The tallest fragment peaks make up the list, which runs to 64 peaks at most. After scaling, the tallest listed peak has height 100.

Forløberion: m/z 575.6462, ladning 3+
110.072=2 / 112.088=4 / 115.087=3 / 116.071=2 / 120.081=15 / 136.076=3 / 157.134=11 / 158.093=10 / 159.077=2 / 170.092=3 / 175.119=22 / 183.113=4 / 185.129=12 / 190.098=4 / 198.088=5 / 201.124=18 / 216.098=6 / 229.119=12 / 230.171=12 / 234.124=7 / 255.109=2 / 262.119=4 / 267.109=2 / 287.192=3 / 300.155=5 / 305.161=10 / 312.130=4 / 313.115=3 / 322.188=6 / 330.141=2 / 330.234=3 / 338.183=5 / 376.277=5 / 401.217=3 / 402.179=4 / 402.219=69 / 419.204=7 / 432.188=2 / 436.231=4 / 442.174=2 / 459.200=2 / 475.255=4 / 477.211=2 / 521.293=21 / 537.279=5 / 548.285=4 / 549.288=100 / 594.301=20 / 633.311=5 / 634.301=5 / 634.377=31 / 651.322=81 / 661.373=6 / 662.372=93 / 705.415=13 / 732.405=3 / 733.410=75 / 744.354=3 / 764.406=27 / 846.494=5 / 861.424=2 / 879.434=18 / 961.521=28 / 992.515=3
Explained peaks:
112.09: Imm-R-NH3
120.08: Imm-F
157.13: int. LA-CO
158.09: y1-NH3
159.08: int. GT
175.12: y1
185.13: int. LA
198.09: int. TN-H2O
201.12: int. LD-CO
216.10: int. TN
229.12: int. LD
230.17: intact tag
234.12: int. NF-CO
262.12: int. NF
287.19: b1
300.16: int. ALD
305.16: y2-NH3
322.19: y2
330.14: int. GGTN
402.22: b2
419.20: y3-NH3
436.23: y3
521.29: a3
537.28: y4
549.29: b3
594.30: y5
633.31: y6-H2O
634.30: y6-NH3
634.38: a4
651.32: y6
662.37: b4
705.42: a5
733.41: b5
764.41: y7
846.49: b6
861.42: y8-H2O
879.43: y8
961.52: b7
992.52: y9
First choice: (tmt)-GDFLALDLGGTNFR, 0.99
PTMs: a TMT 6/10/11-plex tag on the N-terminus | Elemental formula: C75[13C]4H122N19[15N]O23 | Calculated mass: 1723.9096 Da | Matched intensity: 90% | Bonds covered: 13 of 13 | Order taken from the database: none

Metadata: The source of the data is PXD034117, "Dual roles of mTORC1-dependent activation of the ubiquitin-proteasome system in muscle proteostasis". The sample derives from Mus musculus. Proteolysis was carried out with trypsin. The mass spectrometer used for acquisition was Q Exactive HF.